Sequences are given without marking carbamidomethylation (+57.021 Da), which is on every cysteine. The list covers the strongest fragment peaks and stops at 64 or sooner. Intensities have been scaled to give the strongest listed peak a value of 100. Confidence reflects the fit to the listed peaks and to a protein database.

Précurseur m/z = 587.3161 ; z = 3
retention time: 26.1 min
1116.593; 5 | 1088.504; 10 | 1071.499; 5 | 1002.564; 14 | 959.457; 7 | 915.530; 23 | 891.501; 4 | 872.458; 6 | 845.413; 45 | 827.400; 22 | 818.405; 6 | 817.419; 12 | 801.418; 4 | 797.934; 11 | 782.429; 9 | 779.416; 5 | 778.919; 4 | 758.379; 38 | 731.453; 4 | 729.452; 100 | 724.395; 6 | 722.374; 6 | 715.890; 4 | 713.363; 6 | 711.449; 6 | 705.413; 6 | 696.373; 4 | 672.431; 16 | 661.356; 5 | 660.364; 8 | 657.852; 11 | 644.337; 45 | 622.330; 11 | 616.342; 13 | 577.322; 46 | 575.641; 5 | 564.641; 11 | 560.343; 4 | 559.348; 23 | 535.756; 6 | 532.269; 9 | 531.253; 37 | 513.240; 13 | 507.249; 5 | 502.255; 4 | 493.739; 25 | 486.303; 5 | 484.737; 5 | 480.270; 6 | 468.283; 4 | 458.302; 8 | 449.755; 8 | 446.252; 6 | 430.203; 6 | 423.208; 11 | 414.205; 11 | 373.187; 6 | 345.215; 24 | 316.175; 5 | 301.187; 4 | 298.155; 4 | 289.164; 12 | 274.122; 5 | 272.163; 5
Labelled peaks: 272.163 int(GTL), 274.122 int(SW), 345.215 y3, 373.187 b3, 414.205 b8-H2O++, 423.208 b8++, 430.203 b4, 449.755 y8-NH3++, 458.302 y4, 507.249 b9-H2O++, 513.240 b5-H2O, 531.253 b5, 535.756 b10-H2O++, 559.348 y5, 616.342 a6, 644.337 b6, 672.431 y6, 711.449 y7-H2O, 729.452 y7, 758.379 b7, 817.419 a8, 827.400 b8-H2O, 845.413 b8, 915.530 y8, 1002.564 y9, 1071.499 b10-NH3, 1088.504 b10, 1116.593 y10
Peptide call: RDTGTLNSWGLTITPK
Confidence: high, 99%
Formula: C77H126N22O25 | Calculated monoisotopic mass: 1758.9264 Da | Intensity explained: 65% | Protein match: Peptidase, M4 (Thermolysin) family (MXAN_2754, Q1D8Q2) | Position in protein: 375-390 | Species: Myxococcus xanthus | Precursor neutral mass: 1758.926 Da | Residues the ladder does not order: R1-T3, T14-K16

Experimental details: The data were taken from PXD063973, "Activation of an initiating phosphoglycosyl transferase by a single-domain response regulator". The sample under study is from Myxococcus xanthus DK 1622. Recorded for this sample: strain: DK1622 background; material: cells. Enzyme: trypsin. Mass spectrometer: Orbitrap Exploris 480. Fragmentation method: HCD.